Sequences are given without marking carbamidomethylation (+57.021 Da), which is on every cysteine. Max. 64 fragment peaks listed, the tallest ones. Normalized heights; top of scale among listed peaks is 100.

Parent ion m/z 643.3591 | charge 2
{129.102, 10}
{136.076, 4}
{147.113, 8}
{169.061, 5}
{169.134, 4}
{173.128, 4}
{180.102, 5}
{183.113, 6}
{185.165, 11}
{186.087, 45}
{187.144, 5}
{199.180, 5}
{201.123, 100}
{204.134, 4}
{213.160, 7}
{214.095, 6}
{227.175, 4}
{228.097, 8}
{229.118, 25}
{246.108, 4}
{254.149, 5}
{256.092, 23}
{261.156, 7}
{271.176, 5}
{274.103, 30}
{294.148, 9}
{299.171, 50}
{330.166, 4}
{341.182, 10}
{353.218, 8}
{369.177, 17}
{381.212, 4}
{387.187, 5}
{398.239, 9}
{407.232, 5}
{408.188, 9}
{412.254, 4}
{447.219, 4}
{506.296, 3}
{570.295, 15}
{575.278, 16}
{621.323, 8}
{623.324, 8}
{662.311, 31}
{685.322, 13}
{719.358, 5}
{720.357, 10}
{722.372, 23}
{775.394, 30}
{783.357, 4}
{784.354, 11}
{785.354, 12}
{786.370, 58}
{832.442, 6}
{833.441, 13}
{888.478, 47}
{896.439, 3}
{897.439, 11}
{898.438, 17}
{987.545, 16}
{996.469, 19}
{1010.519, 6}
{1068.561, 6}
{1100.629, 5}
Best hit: ANLVLLSGANEGK, confident
Calculated monoisotopic mass: 1284.7038 Da | Matched intensity: 33% | Backbone bonds with an ion: 9 of 12 | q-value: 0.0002 | Taxon: Homo sapiens | Stretches of unproven order: A1-N2, G8-A9, N10-E11
Interpreted peaks: y1+ 147.113 | y2+ 204.134 | y4+ 447.219 | y6+ 575.278 | y7+ 662.311 | y8+ 775.394 | y9+ 888.478 | y10+ 987.545 | y11+ 1100.629 | b2+ 186.087 | b3+ 299.171 | b4+ 398.239 | y1-H2O+ 129.102 | b2-NH3+ 169.061 | b4-NH3+ 381.212 | a3+ 271.176

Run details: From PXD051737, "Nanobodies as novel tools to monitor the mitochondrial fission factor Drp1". The sample analysed here came from Homo sapiens. Sample conditions: strain: U2OS; material: cell lysate pull-down (bound fraction); extract: nanotrap immunoprecipitation. Proteolysis: trypsin. Acquisition was done on Q Exactive HF. Fragment m/z values are singly charged equivalents where a charge could be assigned, and as recorded otherwise.